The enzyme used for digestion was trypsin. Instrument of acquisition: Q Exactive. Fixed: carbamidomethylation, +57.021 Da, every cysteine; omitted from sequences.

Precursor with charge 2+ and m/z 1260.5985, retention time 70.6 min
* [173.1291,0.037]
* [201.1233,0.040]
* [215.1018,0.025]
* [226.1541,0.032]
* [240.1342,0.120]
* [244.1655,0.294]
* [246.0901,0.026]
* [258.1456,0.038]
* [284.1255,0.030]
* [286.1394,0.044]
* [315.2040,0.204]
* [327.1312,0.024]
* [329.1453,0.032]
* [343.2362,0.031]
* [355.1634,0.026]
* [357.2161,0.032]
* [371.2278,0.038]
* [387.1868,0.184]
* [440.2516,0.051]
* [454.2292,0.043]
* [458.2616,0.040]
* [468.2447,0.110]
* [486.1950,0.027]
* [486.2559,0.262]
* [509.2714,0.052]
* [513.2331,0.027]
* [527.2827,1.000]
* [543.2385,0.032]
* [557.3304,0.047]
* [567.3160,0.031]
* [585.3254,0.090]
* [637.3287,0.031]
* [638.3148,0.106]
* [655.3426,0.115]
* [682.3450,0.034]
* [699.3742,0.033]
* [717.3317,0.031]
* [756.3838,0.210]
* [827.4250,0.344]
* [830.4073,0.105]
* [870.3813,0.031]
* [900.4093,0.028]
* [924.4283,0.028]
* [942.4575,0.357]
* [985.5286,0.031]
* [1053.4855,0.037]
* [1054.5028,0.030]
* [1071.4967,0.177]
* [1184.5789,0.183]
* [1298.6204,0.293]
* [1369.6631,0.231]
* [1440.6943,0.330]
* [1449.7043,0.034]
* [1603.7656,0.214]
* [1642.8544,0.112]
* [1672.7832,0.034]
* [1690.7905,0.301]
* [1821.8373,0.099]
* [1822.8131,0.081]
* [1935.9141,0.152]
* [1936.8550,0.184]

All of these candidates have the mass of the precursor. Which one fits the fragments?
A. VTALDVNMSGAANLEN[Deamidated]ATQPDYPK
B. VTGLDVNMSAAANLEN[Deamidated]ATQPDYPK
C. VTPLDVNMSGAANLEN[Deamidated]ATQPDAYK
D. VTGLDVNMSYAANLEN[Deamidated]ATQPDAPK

Option D, VTGLDVNMSYAANLEN[Deamidated]ATQPDAPK. Matching the b and y ions to the spectrum gives 3 for A, 12 for B, 1 for C and 23 for D.

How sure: confident, 99%
Marked peaks: 244.1655 = y2+; 315.2040 = y3+; 527.2827 = y5+; 655.3426 = y6+; 756.3838 = y7+; 827.4250 = y8+; 942.4575 = y9+; 1071.4967 = y10+; 1184.5789 = y11+; 1298.6204 = y12+; 1369.6631 = y13+; 1440.6943 = y14+; 1603.7656 = y15+; 1690.7905 = y16+; 1821.8373 = y17+; 201.1233 = b2+; 258.1456 = b3+; 371.2278 = b4+; 486.2559 = b5+; 585.3254 = b6+; 699.3742 = b7+; 830.4073 = b8+; 1449.7043 = b14+; 226.1541 = y2-H2O+; 509.2714 = y5-H2O+; 637.3287 = y6-H2O+; 638.3148 = y6-NH3+; 1053.4855 = y10-H2O+; 1672.7832 = y16-H2O+; 240.1342 = b3-H2O+; 468.2447 = b5-H2O+; 567.3160 = b6-H2O+; 682.3450 = b7-NH3+; 900.4093 = b9-NH3+; 173.1291 = a2+; 343.2362 = a4+; 458.2616 = a5+; 557.3304 = a6+; 215.1018 = internal DV; 246.0901 = internal NM; 284.1255 = internal PDA; 286.1394 = internal GLD; 329.1453 = internal DVN; 387.1868 = internal TGLD